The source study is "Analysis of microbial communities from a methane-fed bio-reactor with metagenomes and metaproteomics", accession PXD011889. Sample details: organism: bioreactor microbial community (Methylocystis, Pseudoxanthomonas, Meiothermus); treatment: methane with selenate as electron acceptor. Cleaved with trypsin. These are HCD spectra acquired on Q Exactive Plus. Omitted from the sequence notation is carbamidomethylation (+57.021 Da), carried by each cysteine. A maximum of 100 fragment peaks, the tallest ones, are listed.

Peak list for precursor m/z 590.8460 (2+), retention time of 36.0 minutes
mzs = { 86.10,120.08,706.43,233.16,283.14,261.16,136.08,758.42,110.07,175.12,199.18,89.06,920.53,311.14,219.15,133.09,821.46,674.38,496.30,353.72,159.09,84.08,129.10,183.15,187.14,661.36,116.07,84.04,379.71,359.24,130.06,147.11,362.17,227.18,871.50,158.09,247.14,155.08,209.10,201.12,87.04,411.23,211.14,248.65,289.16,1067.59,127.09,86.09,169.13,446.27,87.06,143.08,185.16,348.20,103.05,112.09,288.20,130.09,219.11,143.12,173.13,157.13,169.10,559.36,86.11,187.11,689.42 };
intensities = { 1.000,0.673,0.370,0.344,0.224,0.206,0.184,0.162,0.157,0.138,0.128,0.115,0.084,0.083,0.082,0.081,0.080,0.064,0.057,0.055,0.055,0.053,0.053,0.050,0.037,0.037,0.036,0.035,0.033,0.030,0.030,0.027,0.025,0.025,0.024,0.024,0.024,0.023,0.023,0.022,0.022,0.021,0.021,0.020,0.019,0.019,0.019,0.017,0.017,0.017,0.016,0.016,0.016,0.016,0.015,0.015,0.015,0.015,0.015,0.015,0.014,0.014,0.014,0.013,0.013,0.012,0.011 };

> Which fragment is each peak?
y1 (175.12), y2 (288.20), y3 (359.24), y4 (496.30), y6 (706.43), y6(2+) (353.72), y7 (821.46), y7(2+) (411.23), y8 (920.53), b2 (261.16), y1-NH3 (158.09), a2 (233.16), int. PI-CO (183.15), int. HA (209.10), int. PI (211.14), int. FV-CO (219.15), int. FV (247.14), int. PIH (348.20), int. FVD (362.17), immonium L/I (86.10), immonium H (110.07), immonium R-NH3 (112.09), immonium F (120.08)

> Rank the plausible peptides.
IFVDPIHALR
Conf.: 99%